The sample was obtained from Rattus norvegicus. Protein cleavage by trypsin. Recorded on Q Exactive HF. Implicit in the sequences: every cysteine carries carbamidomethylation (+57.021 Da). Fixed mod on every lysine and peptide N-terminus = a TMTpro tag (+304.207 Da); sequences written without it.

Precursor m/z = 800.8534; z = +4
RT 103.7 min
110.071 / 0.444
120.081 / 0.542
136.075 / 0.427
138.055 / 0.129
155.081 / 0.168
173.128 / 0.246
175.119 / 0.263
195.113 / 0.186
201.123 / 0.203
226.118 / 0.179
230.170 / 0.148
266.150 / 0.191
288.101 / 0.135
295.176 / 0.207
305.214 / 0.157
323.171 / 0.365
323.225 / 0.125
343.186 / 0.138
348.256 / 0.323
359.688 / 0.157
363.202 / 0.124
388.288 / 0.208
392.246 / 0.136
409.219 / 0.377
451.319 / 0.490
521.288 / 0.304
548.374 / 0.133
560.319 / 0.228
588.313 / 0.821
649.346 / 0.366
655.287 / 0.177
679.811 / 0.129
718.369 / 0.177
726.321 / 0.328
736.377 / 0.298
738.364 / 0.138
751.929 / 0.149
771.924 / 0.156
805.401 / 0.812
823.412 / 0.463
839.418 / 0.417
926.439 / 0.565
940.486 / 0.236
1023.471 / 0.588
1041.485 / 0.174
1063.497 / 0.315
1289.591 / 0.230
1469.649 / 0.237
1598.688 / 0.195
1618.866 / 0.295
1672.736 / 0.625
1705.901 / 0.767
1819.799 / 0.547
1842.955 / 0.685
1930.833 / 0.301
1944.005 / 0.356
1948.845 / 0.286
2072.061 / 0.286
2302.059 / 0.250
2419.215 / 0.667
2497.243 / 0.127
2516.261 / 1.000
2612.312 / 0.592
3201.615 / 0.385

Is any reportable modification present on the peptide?
Yes, it bears phosphorylation on S14.

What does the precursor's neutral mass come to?
It is 3199.384 Da, since (m/z − 1.00728) × 4 gives that value.

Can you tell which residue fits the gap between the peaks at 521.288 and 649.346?
Subtraction gives 128.058, which matches the residue mass of glutamine (Q) (128.059).

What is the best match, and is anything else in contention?
- SEQSSMSIEFGQES(+79.97)PEHSLAMDFSR (secure, 99%)

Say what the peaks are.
{"y1": 175.119, "y3": 409.219, "y5": 655.287, "y6": 726.321, "y8": 926.439, "y9": 1063.497, "y11": 1289.591, "b1": 392.246, "b2": 521.288, "b3": 649.346, "b4": 736.377, "b5": 823.412, "b7": 1041.485, "y12-H3PO4^2+": 679.811, "y15-H3PO4": 1672.736, "y16-H3PO4": 1819.799, "y17-H3PO4": 1948.845, "b4-H2O": 718.369, "b5-H2O": 805.401, "b7-H2O": 1023.471, "internal SI-CO": 173.128, "internal SI": 201.123, "imm(H)": 110.071, "imm(F)": 120.081, "cleaved tag": 305.214}

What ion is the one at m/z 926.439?
At m/z 926.439 the ion is y8, which denotes the last 8 residues (SLAMDFSR), charge 1+.